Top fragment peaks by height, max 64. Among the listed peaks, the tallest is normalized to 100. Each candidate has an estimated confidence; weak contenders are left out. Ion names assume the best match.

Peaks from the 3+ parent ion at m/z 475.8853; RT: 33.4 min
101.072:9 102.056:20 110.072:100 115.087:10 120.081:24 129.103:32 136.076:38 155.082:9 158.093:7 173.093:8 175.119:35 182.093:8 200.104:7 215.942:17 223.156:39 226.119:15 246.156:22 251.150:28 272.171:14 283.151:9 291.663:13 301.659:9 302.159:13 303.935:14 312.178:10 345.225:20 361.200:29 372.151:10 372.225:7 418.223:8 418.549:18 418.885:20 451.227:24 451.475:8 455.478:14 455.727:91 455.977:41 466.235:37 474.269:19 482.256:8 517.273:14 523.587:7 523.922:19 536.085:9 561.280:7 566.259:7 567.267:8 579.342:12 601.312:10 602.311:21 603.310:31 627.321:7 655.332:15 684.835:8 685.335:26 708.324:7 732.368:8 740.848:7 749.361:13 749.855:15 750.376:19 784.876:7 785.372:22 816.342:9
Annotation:
102.056: y1-H2O
110.072: imm H
372.151: y3
816.342: y7
Best match: KAHC(cam)LSEVEHDT [outside chance]

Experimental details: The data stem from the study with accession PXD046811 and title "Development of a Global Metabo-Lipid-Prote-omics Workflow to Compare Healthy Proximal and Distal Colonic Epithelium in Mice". Sample: Mus musculus. The sample: genotype: wild type; health: healthy. Protease: trypsin. The measurements used Q Exactive HF-X as the mass spectrometer and HCD for fragmentation.